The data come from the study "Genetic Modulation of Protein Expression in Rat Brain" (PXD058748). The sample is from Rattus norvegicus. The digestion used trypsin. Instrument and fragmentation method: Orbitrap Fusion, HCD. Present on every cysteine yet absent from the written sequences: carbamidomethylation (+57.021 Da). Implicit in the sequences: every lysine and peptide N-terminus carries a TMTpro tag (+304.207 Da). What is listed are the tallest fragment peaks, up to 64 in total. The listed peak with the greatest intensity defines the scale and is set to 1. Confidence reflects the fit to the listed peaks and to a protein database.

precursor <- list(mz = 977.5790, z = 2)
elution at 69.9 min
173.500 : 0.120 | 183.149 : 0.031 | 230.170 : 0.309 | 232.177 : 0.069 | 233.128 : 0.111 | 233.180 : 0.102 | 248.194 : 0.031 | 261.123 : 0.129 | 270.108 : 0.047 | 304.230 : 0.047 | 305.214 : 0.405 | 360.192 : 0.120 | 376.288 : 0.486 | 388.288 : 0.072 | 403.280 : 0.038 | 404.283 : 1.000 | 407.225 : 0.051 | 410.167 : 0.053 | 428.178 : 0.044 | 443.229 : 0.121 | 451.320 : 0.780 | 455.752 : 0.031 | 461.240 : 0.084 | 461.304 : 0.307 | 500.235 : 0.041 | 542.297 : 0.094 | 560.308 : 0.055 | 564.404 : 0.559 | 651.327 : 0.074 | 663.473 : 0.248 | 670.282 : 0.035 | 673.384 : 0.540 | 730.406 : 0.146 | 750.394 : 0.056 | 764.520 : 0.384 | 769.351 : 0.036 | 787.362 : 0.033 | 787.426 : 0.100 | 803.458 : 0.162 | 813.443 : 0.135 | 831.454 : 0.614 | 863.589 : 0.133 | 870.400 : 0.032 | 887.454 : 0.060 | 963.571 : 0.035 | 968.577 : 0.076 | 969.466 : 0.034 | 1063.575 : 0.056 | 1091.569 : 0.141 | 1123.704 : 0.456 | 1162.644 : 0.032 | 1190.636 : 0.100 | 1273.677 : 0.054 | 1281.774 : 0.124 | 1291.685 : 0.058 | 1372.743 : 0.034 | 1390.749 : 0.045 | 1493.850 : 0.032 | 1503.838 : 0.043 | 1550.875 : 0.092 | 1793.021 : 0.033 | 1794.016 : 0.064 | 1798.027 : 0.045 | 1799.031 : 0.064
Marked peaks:
ion	m/z
y1+ +K	451.32
y2+ +L	564.40
y3+ +V	663.47
y4+ +T	764.52
y5+ +V	863.59
y7+ +PY	1123.70
y9+ +GT	1281.77
y11+ +PD	1493.85
y12+ +G	1550.88
b1+ +V	404.28
b2+ +G	461.30
b4+ +PD	673.38
b5+ +G	730.41
b6+ +T	831.45
b8+ +PY	1091.57
b9+ +V	1190.64
b10+ +T	1291.69
b11+ +V	1390.75
b12+ +L	1503.84
b6-H2O+	813.44
b10-H2O+	1273.68
b11-H2O+	1372.74
a1+	376.29
a6+	803.46
a8+	1063.58
a9+	1162.64
prec-H2O++	968.58
PY-CO internal	233.13
PY internal	261.12
GPD internal	270.11
PYV internal	360.19
TPYV internal	461.24
PYVTV internal	560.31
intact tag	305.21
Sequence: VGPDGTPYVTVLK (0.99)
Mods: only the fixed ones
Chemical formula: C78[13C]14H150N16[15N]4O25
Monoisotopic mass: 1953.1432 Da
Mass error: +0.1 ppm
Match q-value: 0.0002
From protein: Fibroblast growth factor receptor (Fgfr3, A0A0G2K210)
Location: 292-304
Species: Rattus norvegicus